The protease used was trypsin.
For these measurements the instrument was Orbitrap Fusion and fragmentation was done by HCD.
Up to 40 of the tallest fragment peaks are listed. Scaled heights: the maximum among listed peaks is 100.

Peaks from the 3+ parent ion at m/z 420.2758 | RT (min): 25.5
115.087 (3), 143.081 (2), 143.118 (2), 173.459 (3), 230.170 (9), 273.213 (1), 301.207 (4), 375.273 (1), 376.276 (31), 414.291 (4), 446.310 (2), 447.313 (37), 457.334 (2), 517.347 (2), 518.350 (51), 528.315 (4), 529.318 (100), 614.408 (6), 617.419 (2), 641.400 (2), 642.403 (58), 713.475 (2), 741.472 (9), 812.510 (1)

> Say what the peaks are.
y1+ +K(tmt) = 376.276 | y2+ +A = 447.313 | y3+ +A = 518.350 | y4+ +V = 617.419 | b1+ +(tmt)-A = 301.207 | b2+ +L = 414.291 | b3+ +D = 529.318 | b4+ +L = 642.403 | b5+ +V = 741.472 | b6+ +A = 812.510 | y5-NH3+ = 713.475 | a1+ = 273.213 | a4+ = 614.408 | int AA-CO = 115.087 | int AA = 143.081 | whole tag = 230.170

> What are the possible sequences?
(tmt)-ALDLVAAK(tmt), 0.99

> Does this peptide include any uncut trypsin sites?
No.

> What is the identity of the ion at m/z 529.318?
The peak at m/z 529.318 is b3+: the first 3 residues (ALD), charge 1+.